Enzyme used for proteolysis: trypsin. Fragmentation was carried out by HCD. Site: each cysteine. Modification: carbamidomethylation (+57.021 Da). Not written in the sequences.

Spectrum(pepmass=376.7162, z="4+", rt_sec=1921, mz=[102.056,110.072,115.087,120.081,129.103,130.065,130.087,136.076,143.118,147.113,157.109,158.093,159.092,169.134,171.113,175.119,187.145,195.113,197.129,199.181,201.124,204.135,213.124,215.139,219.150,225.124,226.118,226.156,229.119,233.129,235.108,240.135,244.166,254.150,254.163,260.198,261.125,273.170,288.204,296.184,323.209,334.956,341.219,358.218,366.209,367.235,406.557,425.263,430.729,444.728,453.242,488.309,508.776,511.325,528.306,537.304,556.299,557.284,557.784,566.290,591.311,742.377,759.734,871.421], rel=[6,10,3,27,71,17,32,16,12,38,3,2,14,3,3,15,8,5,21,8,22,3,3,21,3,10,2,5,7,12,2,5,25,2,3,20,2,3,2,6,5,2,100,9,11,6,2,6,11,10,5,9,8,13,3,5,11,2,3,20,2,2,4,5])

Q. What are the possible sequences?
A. RRPYWEKDIIK [99%]

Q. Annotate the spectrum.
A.
- 147.113: y1
- 260.198: y2
- 187.145: y3 2+
- 488.309: y4
- 157.109: b2 2+
- 444.728: b6 2+
- 508.776: b7 2+
- 566.290: b8 2+
- 129.103: y1-H2O
- 130.087: y1-NH3
- 296.184: b2-NH3
- 556.299: b4-NH3
- 742.377: b5-NH3
- 871.421: b6-NH3
- 557.284: b8-H2O 2+
- 102.056: imm E
- 136.076: imm Y
- 159.092: imm W

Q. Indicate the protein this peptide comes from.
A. Large ribosomal subunit protein uL30m (MRPL30, Q8TCC3, Homo sapiens), residues 77 to 87.

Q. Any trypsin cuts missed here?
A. 2 missed: after R1 and K7.

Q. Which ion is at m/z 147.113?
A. That peak, m/z 147.113, is y1: the last residue (K), charge 1+.

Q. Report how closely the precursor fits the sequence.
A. The deviation from the calculated m/z of 376.7162 is -0.1 ppm.